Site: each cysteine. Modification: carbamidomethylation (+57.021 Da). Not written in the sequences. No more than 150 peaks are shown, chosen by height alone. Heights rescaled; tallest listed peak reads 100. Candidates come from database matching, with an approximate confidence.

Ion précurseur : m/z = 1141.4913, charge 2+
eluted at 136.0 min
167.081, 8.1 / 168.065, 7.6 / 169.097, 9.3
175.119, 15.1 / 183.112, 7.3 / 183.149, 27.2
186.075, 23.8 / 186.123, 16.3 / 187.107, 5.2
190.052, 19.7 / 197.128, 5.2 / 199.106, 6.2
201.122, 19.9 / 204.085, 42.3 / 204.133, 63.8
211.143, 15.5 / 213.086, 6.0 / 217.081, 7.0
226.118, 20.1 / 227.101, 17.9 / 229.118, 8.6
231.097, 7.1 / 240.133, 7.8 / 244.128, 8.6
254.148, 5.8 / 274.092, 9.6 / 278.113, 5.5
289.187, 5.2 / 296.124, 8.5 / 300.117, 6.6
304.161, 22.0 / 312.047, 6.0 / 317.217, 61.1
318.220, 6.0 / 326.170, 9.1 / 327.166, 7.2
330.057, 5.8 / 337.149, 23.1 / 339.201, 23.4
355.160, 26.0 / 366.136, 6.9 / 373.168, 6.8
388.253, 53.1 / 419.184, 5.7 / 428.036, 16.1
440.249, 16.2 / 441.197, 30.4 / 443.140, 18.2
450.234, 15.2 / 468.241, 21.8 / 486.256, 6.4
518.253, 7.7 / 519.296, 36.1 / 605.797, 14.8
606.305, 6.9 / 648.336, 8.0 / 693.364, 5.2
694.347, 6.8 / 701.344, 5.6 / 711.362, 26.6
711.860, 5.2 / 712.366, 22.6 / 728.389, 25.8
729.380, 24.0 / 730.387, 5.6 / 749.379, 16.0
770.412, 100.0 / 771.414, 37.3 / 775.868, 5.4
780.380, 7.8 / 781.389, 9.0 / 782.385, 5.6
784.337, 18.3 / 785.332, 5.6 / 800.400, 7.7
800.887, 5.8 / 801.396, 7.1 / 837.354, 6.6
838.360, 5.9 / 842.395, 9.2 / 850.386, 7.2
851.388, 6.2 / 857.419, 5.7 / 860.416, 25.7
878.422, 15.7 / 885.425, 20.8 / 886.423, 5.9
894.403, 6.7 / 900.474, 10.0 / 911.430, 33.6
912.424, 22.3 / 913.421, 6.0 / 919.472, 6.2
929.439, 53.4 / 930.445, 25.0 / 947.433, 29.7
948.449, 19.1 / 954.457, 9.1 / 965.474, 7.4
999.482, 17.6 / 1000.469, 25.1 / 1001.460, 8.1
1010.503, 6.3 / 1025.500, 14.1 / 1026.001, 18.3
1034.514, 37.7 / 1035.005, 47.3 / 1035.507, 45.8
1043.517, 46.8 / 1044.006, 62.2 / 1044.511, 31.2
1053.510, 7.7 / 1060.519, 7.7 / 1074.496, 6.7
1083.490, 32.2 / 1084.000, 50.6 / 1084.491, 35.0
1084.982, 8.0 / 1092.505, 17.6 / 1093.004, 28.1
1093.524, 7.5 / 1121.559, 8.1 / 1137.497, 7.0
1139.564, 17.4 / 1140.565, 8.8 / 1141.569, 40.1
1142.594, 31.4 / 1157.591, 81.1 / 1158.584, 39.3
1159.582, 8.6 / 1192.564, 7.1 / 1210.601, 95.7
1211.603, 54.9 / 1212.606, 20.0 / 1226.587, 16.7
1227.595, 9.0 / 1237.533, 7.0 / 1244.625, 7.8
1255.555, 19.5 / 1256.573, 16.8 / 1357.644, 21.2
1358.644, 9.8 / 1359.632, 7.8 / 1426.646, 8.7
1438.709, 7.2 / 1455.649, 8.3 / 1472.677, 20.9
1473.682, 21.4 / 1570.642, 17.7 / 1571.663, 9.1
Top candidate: EVGSLKDMS(ph)PLS(ph)ETEMALGK
Match probability: 0.99
Error: +0.9 ppm
Observed mass: 2280.968 Da
Order not fixed by the main ion series: E1-V2, G3-S4, K6-D7, P10-L11, G19-K20
Peak identities:
204.133 y2
317.217 y3
388.253 y4
519.296 y5
648.336 y6
749.379 y7
878.422 y8
1255.555 y11
229.118 b2
373.168 b4
486.256 b5
729.380 b7
860.416 b8
1237.533 b11
186.123 y2-H2O
187.107 y2-NH3
947.433 y9-H3PO4
1060.519 y10-H3PO4
1157.591 y11-H3PO4
1455.649 y13-H3PO4
1570.642 y14-H3PO4
355.160 b4-H2O
468.241 b5-H2O
711.362 b7-H2O
842.395 b8-H2O
929.439 b9-H3PO4
1139.564 b11-H3PO4
201.122 a2
1092.505 prec-H3PO4++
226.118 VGS-H2O internal
244.128 VGS internal
318.220 y3 iso1
712.366 b7-H2O iso1
730.387 b7 iso1
930.445 b9-H3PO4 iso1
1093.004 prec-H3PO4++ iso1
1140.565 b11-H3PO4 iso1
1158.584 y11-H3PO4 iso1
1159.582 y11-H3PO4 iso2

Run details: Organisms in this study: Macaca mulatta and Rattus norvegicus. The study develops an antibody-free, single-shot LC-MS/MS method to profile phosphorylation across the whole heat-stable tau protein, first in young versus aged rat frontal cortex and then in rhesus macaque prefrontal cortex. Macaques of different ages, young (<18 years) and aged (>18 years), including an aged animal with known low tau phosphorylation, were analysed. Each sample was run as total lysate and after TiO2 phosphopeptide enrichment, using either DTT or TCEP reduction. enzyme=trypsin. Mass spectrometer: Q Exactive.